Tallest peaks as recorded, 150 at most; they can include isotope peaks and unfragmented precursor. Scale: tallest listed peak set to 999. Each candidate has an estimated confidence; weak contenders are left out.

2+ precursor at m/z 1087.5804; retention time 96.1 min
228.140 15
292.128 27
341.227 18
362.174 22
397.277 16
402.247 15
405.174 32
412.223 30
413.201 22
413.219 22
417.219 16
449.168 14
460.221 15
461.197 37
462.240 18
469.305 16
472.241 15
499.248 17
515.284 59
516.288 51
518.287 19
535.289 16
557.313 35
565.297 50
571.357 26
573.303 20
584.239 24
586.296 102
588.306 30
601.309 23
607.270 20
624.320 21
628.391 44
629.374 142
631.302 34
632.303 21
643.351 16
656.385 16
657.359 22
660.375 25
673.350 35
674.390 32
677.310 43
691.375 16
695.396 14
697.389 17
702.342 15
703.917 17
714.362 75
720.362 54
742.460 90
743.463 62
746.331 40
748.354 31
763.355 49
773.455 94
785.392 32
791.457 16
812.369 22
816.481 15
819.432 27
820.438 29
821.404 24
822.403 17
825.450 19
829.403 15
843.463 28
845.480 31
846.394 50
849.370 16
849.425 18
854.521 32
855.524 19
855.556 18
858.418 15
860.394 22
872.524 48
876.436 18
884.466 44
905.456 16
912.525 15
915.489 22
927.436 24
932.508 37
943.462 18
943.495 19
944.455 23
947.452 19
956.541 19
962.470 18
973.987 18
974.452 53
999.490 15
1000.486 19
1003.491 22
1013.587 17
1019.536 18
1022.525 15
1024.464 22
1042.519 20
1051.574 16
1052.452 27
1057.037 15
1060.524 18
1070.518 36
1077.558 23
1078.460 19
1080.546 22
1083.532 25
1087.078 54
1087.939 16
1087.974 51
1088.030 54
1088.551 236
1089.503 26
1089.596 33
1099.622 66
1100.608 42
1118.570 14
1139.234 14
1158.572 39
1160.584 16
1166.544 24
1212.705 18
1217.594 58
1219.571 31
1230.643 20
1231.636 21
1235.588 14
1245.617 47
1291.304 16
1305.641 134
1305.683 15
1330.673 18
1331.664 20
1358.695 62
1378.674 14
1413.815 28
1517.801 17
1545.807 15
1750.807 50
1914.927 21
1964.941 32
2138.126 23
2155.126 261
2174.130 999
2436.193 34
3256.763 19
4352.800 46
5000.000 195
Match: QSITSNMSLIDELLLNNIR (0.90)
Modified residues: none
Calculated mass: 2173.1413 Da
Intensity explained: 11%
Bonds covered: 8 of 18
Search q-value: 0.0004
Precursor neutral mass: 2173.146 Da
Order taken from the database: Q1-N6, M7-S8, D11-E12, L15-N16, N17-R19
Fragment matches:
- 402.25: y3
- 412.22: b4-H2O
- 413.20: b4-NH3
- 499.25: b5-H2O
- 629.37: y5
- 631.30: b6
- 632.30: b6 M+1
- 742.46: y6
- 743.46: y6 M+1
- 820.44: y14-H2O^2
- 849.37: b8
- 855.56: y7
- 944.46: b9-H2O
- 962.47: b9
- 1099.62: y9
- 1212.71: y10
- 1517.80: a14
- 1545.81: b14
Further peaks fit a co-eluting peptide: ILIGMVDTIFADVAQPDQAR, charge 2, m/z 1087.07; its peaks: y5 586.30, y6 714.36, y7 785.39, y8 884.47, y9 999.49, y11 1217.59

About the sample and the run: Biological source: Adineta vaga. Recorded for this sample: material: whole animal soluble protein extract. Peptides were generated by digestion with trypsin. Run on timsTOF Pro.